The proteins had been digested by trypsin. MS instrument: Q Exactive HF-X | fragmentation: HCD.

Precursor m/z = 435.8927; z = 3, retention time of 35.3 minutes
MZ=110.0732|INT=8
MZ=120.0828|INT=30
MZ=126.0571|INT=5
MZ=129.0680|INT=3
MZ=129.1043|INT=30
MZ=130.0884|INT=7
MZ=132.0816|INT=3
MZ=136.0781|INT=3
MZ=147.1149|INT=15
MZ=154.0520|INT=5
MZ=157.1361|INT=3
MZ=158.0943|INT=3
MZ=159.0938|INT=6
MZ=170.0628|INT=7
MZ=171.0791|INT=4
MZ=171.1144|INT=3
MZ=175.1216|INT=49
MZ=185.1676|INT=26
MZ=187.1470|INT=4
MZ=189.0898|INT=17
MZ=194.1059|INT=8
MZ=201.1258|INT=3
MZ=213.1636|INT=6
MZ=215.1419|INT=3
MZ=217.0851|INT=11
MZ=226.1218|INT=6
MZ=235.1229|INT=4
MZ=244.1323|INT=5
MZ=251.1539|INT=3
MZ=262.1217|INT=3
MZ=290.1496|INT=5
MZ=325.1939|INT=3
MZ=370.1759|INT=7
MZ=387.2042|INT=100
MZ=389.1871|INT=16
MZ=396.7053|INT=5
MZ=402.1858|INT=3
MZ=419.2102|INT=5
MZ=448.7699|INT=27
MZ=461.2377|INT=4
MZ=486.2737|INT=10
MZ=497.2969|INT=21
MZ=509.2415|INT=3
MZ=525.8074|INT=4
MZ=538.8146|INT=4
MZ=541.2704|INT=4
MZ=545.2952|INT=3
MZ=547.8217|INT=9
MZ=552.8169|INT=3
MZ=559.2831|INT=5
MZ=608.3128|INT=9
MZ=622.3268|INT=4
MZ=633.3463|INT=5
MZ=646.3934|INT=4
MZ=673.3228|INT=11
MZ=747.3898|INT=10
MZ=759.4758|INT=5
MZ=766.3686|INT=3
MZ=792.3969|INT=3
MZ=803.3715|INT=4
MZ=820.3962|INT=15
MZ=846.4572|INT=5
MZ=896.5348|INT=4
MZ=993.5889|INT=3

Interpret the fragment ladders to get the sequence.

Precursor at m/z 435.8927 and 3+, hence neutral mass 1304.656 Da.

y ions: C-terminus first, starting mass water plus a proton (19.018):
y1 175.1216: +156.1038 = R
y2 290.1496: +115.0280 = D
y3 387.2042: +97.0546 = P
y4 486.2737: +99.0695 = V
y5 633.3463: +147.0726 = F
y6 747.3898: +114.0435 = N
y7 846.4572: +99.0674 = V
From the last y ion up to MH+: 459.21 = unidentified residues

b series, reading in from the N-terminus, initial value a proton (1.007):
b2 217.0851: +216.0778 = a gap consistent with D + T, or E + S
b? 559.2831: +342.1980 = a gap consistent with R + W
b? 673.3228: +114.0397 = N
b? 820.3962: +147.0734 = F

Between the cleavages of b 217.0851 and y 846.4572, by the precursor mass: 243.13 = a gap consistent with D + K, or R + S

From these steps alone: <216.0778><243.13>VNFVPDR.

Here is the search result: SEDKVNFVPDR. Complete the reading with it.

The gap of 216.0778 is SE, calculated 216.075.
The gap of 243.13 is DK, calculated 243.122.
The whole peptide comes to 1304.636 Da, against 1304.656 measured.

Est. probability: 0.99
Ion assignments: 175.12 y_1; 290.15 y_2; 387.20 y_3; 194.11 y_3^2+; 486.27 y_4; 633.35 y_5; 747.39 y_6; 846.46 y_7; 545.30 y_9^2+; 217.09 b_2; 559.28 b_5; 673.32 b_6; 820.40 b_7; 158.09 y_1-17; 370.18 y_3-17; 541.27 b_5-18; 803.37 b_7-17; 402.19 b_7-17^2+; 189.09 a_2; 792.40 a_7; 244.13 DK internal; 262.12 NF internal; 120.08 imm F